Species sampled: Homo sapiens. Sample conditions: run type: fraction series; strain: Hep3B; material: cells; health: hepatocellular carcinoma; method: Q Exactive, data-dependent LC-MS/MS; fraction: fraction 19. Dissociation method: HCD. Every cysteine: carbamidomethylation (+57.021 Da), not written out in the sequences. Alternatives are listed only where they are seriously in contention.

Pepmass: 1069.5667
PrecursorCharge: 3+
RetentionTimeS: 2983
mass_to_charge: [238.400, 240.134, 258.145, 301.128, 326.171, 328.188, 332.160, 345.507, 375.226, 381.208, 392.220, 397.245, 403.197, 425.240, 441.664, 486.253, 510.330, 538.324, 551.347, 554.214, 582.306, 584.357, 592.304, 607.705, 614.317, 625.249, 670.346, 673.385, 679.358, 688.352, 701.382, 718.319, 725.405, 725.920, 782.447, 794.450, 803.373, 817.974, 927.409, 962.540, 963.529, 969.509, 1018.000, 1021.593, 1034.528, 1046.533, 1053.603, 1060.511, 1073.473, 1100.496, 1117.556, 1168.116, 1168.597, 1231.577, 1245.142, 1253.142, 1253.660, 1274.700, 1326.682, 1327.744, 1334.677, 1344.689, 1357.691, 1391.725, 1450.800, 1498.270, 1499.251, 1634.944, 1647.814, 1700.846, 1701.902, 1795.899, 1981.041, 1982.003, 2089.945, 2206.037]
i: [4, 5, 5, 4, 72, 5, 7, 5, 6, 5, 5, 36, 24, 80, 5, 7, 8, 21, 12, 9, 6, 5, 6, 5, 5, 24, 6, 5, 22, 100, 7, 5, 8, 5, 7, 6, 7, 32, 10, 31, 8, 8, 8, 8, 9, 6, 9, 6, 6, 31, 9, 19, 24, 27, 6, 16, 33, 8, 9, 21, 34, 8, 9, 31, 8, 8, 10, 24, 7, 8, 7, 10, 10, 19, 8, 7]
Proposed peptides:
#1 PLDVIYGISLQGLHNQLLNSNLDPSEVEK with an M+1 precursor (80%)
#2 PLDVIYGISLQGLHN(deam)QLLNSNLDPSEVEK (5%)
Deamidation and a 13C precursor both add about 1 Da.
Protein match: Valine--tRNA ligase (VARS1, P26640); Position in protein: 873-901; Measured neutral mass: 3205.678 Da (M+1 peak)
Labelled peaks for the leading candidate:
m/z 258.15: y2-H2O
m/z 326.17: b3
m/z 328.19: int(LDV)
m/z 375.23: y3
m/z 397.25: a4
m/z 425.24: b4
m/z 486.25: y4-H2O
m/z 510.33: a5
m/z 538.32: b5
m/z 670.35: y6-H2O
m/z 688.35: y6
m/z 701.38: b6
m/z 803.37: y7
m/z 1053.60: b10-H2O
m/z 1100.50: y10-NH3
m/z 1117.56: y10
m/z 1168.12: y21(2+)
m/z 1231.58: y11
m/z 1253.14: y23(2+)
m/z 1334.68: y24(2+)
m/z 1344.69: y12
m/z 1498.27: y27(2+)